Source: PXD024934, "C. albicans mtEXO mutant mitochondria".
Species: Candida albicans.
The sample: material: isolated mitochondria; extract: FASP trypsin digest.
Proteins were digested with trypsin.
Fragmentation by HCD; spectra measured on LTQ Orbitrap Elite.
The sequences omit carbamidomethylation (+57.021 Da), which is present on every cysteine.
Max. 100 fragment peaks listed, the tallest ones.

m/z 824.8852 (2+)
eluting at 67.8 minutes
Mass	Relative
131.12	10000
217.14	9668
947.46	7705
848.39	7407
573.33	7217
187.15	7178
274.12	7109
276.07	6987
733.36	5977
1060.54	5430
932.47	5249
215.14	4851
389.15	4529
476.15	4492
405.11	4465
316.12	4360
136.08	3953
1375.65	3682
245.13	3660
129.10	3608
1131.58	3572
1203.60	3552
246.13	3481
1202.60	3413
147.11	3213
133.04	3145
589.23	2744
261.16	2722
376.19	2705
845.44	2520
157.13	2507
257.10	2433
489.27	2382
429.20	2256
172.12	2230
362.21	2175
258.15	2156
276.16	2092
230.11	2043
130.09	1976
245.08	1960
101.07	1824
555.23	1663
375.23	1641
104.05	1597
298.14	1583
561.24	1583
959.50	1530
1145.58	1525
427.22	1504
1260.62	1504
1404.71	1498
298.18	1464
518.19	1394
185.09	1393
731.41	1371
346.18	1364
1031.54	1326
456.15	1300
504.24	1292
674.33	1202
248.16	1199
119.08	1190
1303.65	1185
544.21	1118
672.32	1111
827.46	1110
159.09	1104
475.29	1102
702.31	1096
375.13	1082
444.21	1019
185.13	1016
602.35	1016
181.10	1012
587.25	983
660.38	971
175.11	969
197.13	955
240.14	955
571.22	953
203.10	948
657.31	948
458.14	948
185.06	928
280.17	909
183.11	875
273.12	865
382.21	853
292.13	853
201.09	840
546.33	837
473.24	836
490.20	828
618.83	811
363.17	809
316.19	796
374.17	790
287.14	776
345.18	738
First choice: LCDEALVDCPTVEK
Match confidence: 99%
Modifications: only the fixed ones
Monoisotopic mass: 1647.7484 Da
Error: +4.5 ppm
Bonds covered: 11 of 13
From protein: Acetyl-coenzyme A synthetase 2 (ACS2, Q8NJN3)
Location: 217-230
Species: Candida albicans
Precursor neutral mass: 1647.756 Da
Residues whose order the peaks leave open: L1-C2, P10-T11
Ions assigned:
129.10,y(1)-H2O
130.09,y(1)-NH3
133.04,imm(C(cam))
147.11,y(1)
246.13,a(2)
258.15,y(2)-H2O
274.12,b(2)
276.16,y(2)
280.17,int PTV-H2O
298.18,int PTV
316.12,int DEA
375.13,int VDC
375.23,y(3)
389.15,b(3)
405.11,int CDE
427.22,int PTVE
429.20,int DEAL
476.15,int CDEA
490.20,a(4)
518.19,b(4)
561.24,a(5)
571.22,b(5)-H2O
573.33,y(5)
589.23,b(5)
702.31,b(6)
733.36,y(6)
848.39,y(7)
947.46,y(8)
1060.54,y(9)
1131.58,y(10)
1260.62,y(11)
1375.65,y(12)
Another precursor seems to contribute: MITTGNVSGGEIIDNK (2+, m/z 824.92): b(2) 245.13, y(2) 261.16, b(3) 346.18, y(3) 376.19, y(4) 489.27, y(5) 602.35, y(8) 845.44, y(9) 932.47, y(10) 1031.54, y(11) 1145.58, y(12) 1202.60, y(13) 1303.65, y(14) 1404.71